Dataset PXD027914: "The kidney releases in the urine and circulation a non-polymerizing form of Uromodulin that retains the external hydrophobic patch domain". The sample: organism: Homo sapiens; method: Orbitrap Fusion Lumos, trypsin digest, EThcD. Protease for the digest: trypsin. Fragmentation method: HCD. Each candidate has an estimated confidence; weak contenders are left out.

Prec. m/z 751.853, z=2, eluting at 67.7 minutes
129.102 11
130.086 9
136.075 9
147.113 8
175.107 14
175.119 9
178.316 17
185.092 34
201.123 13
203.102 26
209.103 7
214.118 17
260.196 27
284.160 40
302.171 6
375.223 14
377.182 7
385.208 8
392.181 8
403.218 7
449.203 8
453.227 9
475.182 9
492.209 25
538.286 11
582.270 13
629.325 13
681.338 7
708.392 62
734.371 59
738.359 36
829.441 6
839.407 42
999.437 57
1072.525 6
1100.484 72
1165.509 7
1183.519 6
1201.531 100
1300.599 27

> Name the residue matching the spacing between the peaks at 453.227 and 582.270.
The spacing of 129.043 matches glutamate (E), whose residue mass is 129.043.

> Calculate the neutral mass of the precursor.
1501.691 Da. Working: subtract the proton mass 1.00728 from the m/z, then multiply by 2.

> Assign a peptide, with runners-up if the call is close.
TTVTTC[+57.0215]TGVEMFR
Match probability: 0.99

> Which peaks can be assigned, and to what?
| m/z | ion |
|---|---|
| 175.12 | y1 |
| 453.23 | y3 |
| 582.27 | y4 |
| 681.34 | y5 |
| 738.36 | y6 |
| 839.41 | y7 |
| 999.44 | y8 |
| 1100.48 | y9 |
| 1201.53 | y10 |
| 1300.60 | y11 |
| 203.10 | b2 |
| 302.17 | b3 |
| 403.22 | b4 |
| 1183.52 | y10-H2O |
| 185.09 | b2-H2O |
| 284.16 | b3-H2O |
| 385.21 | b4-H2O |
| 175.11 | a2 |
| 375.22 | a4 |
| 201.12 | internal-TV |

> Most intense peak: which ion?
The annotation at m/z 1201.531 is y10, which stands for the last 10 residues (TTCTGVEMFR), charge 1+.